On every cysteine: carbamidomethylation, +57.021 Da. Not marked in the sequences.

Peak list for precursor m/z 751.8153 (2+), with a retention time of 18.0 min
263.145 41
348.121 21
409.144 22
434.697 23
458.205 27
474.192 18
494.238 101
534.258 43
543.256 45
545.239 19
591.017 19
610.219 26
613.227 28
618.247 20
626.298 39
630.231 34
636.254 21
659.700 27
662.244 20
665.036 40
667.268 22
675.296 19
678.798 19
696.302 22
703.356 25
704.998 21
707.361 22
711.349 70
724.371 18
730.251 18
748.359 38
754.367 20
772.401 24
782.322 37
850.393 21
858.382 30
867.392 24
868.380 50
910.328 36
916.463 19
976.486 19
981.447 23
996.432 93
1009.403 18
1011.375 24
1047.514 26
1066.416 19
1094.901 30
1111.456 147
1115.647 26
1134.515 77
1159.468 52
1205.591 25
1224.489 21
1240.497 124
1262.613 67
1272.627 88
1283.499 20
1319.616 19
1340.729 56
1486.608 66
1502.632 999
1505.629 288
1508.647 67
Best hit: YVEDECNVGFDR (prob. 0.99)
Chemical formula: C63H91N17O24S; Calculated mass: 1501.6144 Da; Mass error: +1.1 ppm; Matched intensity: 47%; Cleavages seen: 8 of 11; Order not shown by the fragments: Y1-V2, F10-R12
Marked peaks: 263.145 b2, 494.238 y4, 618.247 b5-H2O, 636.254 b5, 707.361 y6, 867.392 y7, 910.328 b7, 996.432 y8, 1009.403 b8, 1066.416 b9, 1111.456 y9, 1240.497 y10, 1502.632 p

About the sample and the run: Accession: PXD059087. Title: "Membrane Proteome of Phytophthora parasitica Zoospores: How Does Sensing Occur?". The sample originates from Phytophthora nicotianae. Sample details: material: zoospore flagella membrane fraction; time: zoospore stage; medium: V8 liquid medium, then 2% water agar for 7 days, zoospores released in water; extract: membrane-enriched (Mem-PER), SDS-PAGE gel band in-gel tryptic digest. Protease for the digest: trypsin. Instrument of acquisition: timsTOF Pro.